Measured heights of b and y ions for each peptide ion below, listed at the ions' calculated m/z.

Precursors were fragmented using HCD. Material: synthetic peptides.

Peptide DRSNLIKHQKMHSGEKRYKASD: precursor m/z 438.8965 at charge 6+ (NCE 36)
    x=1140.564 y=0.15 y10
    x=1053.532 y=0.06 y9
    x=901.442 y=0.06 y15^2
    x=832.912 y=0.10 y14^2
    x=768.883 y=0.06 y13^2
    x=704.836 y=0.12 y12^2
    x=699.378 y=0.08 b6
    x=681.690 y=0.05 y17^3
    x=643.995 y=0.06 y16^3
    x=639.315 y=0.16 y11^2
    x=601.297 y=0.27 y15^3
    x=586.294 y=0.28 b5
    x=583.272 y=0.08 y5
    x=570.786 y=0.27 y10^2
    x=527.270 y=0.12 y9^2
    x=512.924 y=0.07 y13^3
    x=473.210 y=1.00 b4
    x=434.238 y=0.29 y7^2
    x=420.209 y=0.07 y4
    x=370.190 y=0.05 y6^2
    x=359.167 y=0.30 b3
    x=272.135 y=0.40 b2
    x=221.077 y=0.35 y2
    x=134.045 y=0.43 y1

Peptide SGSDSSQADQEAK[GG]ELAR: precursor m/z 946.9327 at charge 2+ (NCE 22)
    x=1718.746 y=0.12 b16
    x=1647.709 y=0.13 b15
    x=1546.746 y=0.07 y13
    x=1534.625 y=0.13 b14
    x=1459.714 y=0.22 y12
    x=1372.682 y=0.31 y11
    x=1244.623 y=1.00 y10
    x=1173.586 y=0.89 y9
    x=1163.445 y=0.22 b12
    x=1092.408 y=0.32 b11
    x=1058.559 y=0.73 y8
    x=963.365 y=0.16 b10
    x=930.500 y=0.58 y7
    x=903.417 y=0.08 y16^2
    x=874.906 y=0.38 y15^2
    x=835.306 y=0.48 b9
    x=831.390 y=0.33 y14^2
    x=801.458 y=0.67 y6
    x=773.876 y=0.80 y13^2
    x=730.421 y=0.38 y5
    x=720.279 y=0.39 b8
    x=686.844 y=0.08 y11^2
    x=649.242 y=0.32 b7
    x=521.184 y=0.12 b6
    x=488.283 y=0.64 y4
    x=434.152 y=0.11 b5
    x=359.240 y=0.28 y3
    x=347.120 y=0.08 b4
    x=246.156 y=0.29 y2
    x=175.119 y=0.31 y1

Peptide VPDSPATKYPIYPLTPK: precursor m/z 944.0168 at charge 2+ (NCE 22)
    x=1643.868 y=0.27 b15
    x=1542.820 y=0.07 b14
    x=1488.846 y=0.14 y13
    x=1332.683 y=0.24 b12
    x=1320.756 y=0.04 y11
    x=1219.708 y=0.12 y10
    x=1169.620 y=0.08 b11
    x=1091.614 y=0.32 y9
    x=959.483 y=0.29 b9
    x=928.550 y=0.43 y8
    x=894.483 y=0.53 y16^2
    x=845.956 y=0.42 y15^2
    x=822.438 y=0.61 b15^2
    x=796.420 y=0.41 b8
    x=788.443 y=1.00 y14^2
    x=744.927 y=0.37 y13^2
    x=718.413 y=0.10 y6
    x=668.325 y=0.09 b7
    x=666.845 y=0.03 b12^2
    x=567.277 y=0.06 b6
    x=555.350 y=0.45 y5
    x=399.187 y=0.17 b4
    x=345.213 y=0.12 y3
    x=312.155 y=0.04 b3
    x=244.166 y=0.63 y2
    x=197.128 y=0.04 b2
    x=147.113 y=0.01 y1

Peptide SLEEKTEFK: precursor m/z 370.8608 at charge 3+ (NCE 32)
    x=910.452 y=0.06 y7
    x=781.409 y=0.13 y6
    x=652.366 y=0.25 y5
    x=524.271 y=0.55 y4
    x=512.271 y=0.03 y8^2
    x=455.729 y=0.02 y7^2
    x=423.224 y=0.15 y3
    x=391.208 y=0.03 y6^2
    x=326.687 y=0.08 y5^2
    x=294.181 y=1.00 y2
    x=201.123 y=0.24 b2
    x=147.113 y=0.93 y1

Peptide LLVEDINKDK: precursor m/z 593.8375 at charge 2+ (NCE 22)
    x=1073.584 y=0.03 y9
    x=1040.562 y=0.09 b9
    x=960.500 y=0.65 y8
    x=925.535 y=0.02 b8
    x=861.431 y=0.42 y7
    x=732.389 y=0.17 y6
    x=683.397 y=0.02 b6
    x=617.362 y=0.14 y5
    x=570.313 y=0.09 b5
    x=537.295 y=0.42 y9^2
    x=504.278 y=0.08 y4
    x=480.753 y=1.00 y8^2
    x=455.286 y=0.05 b4
    x=431.219 y=0.03 y7^2
    x=326.244 y=0.16 b3
    x=262.140 y=0.08 y2
    x=227.175 y=0.75 b2
    x=147.113 y=0.09 y1

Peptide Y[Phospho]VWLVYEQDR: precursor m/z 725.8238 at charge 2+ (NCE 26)
    x=1108.542 y=0.33 y8
    x=922.463 y=0.50 y7
    x=904.400 y=0.01 b6
    x=809.379 y=0.81 y6
    x=741.337 y=0.19 b5
    x=710.310 y=1.00 y5
    x=642.269 y=0.29 b4
    x=554.775 y=0.17 y8^2
    x=547.247 y=0.15 y4
    x=529.185 y=0.71 b3
    x=418.204 y=0.06 y3
    x=343.105 y=0.19 b2
    x=290.146 y=0.02 y2
    x=175.119 y=0.06 y1

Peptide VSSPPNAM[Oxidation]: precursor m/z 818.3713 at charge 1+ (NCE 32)
    x=653.325 y=0.05 b7
    x=632.271 y=0.12 y6
    x=582.288 y=0.02 b6
    x=545.239 y=1.00 y5
    x=448.186 y=0.20 y4
    x=371.193 y=0.02 b4
    x=237.090 y=0.03 y2
    x=166.053 y=0.02 y1